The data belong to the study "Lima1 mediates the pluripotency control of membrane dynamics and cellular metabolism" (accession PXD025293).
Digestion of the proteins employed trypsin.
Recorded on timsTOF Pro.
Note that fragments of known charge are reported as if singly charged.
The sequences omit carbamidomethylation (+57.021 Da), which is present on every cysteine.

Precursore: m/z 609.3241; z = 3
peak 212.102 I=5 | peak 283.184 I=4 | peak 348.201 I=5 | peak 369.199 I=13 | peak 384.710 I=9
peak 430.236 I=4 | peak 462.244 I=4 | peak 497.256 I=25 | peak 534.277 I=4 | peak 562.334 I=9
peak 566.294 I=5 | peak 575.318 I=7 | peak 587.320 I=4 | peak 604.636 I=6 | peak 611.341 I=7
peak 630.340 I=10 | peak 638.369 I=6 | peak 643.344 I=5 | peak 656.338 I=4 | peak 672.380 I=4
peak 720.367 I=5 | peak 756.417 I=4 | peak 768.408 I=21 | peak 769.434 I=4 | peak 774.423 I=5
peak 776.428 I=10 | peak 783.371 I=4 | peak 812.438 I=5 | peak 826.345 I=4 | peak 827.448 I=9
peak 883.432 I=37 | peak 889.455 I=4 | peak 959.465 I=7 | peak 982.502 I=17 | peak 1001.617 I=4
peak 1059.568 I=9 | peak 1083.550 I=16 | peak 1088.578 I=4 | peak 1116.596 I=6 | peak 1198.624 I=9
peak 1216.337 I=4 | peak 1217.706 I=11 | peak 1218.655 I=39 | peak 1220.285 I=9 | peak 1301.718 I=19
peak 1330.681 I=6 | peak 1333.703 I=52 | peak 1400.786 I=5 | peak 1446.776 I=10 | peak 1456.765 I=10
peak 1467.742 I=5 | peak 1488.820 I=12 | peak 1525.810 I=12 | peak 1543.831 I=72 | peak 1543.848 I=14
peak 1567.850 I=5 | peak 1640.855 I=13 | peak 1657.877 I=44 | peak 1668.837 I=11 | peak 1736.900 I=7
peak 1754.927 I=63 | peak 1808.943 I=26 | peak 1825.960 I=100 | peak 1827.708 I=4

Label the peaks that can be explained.
y3 (369.199), y4 (497.256), y7 (768.408), y7++ (384.710), y8 (883.432), y9 (982.502), y10 (1083.550), y12 (1333.703), y13 (1446.776), y14 (1543.831), y15 (1657.877), y16 (1754.927), b6 (630.340), y14-H2O (1525.810), y15-NH3 (1640.855), y16-H2O (1736.900), b8-NH3 (827.448), b12-H2O (1198.624), prec (1825.960), internal PN (212.102), internal PIH (348.201), internal NPIH (462.244), internal PIHLT (562.334), internal PNPIHL (672.380)

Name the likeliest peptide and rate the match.
APNPIHLTVDTGLQHGR [99%]

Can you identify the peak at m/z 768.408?
m/z 768.408 corresponds to y7, i.e. the last 7 residues (TGLQHGR), charge 1+.

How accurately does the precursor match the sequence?
Expected m/z 609.3271; deviation -4.9 ppm.